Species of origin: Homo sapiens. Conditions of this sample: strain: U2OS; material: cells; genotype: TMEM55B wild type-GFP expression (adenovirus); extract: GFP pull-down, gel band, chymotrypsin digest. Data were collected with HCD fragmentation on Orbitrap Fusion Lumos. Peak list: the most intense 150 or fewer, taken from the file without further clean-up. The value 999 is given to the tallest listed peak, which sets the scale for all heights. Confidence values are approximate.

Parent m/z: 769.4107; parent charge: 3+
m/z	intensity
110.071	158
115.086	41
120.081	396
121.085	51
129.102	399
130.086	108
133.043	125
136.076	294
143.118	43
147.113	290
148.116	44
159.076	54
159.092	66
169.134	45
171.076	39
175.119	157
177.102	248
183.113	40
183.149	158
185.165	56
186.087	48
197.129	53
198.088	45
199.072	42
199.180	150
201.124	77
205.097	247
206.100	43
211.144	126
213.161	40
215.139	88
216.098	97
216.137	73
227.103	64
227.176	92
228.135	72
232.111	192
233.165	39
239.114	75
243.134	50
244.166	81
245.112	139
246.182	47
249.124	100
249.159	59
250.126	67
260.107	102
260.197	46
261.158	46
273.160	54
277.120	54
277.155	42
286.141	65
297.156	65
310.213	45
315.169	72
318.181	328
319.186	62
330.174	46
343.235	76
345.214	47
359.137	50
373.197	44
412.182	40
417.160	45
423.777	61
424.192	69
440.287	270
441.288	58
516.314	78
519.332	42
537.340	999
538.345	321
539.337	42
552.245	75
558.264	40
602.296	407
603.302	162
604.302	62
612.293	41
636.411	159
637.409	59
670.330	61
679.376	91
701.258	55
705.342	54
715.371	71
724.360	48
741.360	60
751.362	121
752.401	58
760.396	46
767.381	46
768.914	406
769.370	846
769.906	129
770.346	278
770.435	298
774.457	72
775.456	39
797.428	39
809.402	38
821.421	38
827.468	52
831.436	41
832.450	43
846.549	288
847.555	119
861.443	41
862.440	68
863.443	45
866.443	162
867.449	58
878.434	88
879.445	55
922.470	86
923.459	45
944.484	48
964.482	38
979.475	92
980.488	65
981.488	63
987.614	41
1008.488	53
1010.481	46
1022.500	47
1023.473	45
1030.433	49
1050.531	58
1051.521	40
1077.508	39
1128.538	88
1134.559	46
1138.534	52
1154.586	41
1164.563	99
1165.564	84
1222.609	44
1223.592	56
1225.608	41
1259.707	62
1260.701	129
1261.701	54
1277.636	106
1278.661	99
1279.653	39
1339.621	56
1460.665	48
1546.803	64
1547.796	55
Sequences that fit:
1) GFLINSKPENAC(cam)EPIVPPPVK [near certain]
Modified residues: carbamidomethylation on C12
Molecular formula: C105H168N26O30S
Monoisotopic mass: 2305.2140 Da
Order not fixed by the main ion series: G1-F2, I4-K7, P8-E13, P14-I15
Labelled peaks: 537.34: y5; 129.10: y1-H2O; 120.08: imm(F); 318.18: b3; 538.35: y5+i; 147.11: y1; 846.55: y8; 440.29: y4; 177.10: a2; 205.10: b2; 636.41: y6; 133.04: imm(C(cam)); 847.56: y8+i; 130.09: y1-NH3; 343.24: y3; 315.17: int INS; 297.16: int INS-H2O; 1546.80: y14; 319.19: b3+i; 423.78: y8^2; 637.41: y6+i; 441.29: y4+i; 1547.80: y14+i; 701.26: int PENAC(cam)E; 121.09: imm(F)+i; 1460.67: b13; 246.18: y2; 310.21: int PIV; 148.12: y1+i; 206.10: b2+i; 1154.59: b11-NH3; 412.18: int PENA